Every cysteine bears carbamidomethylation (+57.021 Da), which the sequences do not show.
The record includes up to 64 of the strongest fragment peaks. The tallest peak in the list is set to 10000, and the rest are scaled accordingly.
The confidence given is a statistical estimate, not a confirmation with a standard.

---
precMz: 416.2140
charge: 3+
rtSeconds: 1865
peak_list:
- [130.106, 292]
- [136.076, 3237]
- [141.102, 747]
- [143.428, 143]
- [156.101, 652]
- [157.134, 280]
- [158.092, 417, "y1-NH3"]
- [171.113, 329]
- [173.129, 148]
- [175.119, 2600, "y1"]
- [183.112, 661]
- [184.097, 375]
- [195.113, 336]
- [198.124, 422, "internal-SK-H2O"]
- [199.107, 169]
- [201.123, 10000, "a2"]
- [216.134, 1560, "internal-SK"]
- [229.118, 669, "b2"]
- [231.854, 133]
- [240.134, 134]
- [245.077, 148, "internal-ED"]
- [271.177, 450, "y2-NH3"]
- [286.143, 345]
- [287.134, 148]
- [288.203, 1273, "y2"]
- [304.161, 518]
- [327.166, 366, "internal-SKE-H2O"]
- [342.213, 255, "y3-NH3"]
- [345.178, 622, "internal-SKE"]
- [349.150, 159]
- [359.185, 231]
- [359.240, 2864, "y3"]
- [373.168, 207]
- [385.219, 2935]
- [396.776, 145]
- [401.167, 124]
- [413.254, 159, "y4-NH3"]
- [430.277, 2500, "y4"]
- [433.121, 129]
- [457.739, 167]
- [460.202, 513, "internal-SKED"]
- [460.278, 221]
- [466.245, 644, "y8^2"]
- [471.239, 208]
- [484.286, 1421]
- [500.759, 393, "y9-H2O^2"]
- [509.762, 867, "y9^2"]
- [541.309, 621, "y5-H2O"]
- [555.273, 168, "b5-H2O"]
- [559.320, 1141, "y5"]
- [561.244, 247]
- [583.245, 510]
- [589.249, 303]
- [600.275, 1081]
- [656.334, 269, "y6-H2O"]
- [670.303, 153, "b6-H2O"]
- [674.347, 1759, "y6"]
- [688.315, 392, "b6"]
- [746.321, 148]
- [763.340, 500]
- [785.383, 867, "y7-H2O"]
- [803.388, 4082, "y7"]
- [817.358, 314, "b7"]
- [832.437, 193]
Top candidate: DLSKEDEAALR [firm, 99%]
Modified residues: none
Theoretical neutral mass: 1245.6201 Da
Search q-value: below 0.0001
Source protein: ATP synthase subunit alpha (atpA, Q1LHK8)

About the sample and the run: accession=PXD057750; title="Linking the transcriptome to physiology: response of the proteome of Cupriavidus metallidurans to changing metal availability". The origin of the sample is Cupriavidus metallidurans CH34. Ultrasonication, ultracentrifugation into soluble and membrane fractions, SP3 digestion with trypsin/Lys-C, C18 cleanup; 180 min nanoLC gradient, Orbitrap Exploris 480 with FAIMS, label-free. Sample conditions: medium: Tris-buffered mineral salt medium with sodium gluconate. Proteins were proteolysed with trypsin. Fragmentation: HCD; instrument: Orbitrap Exploris 480.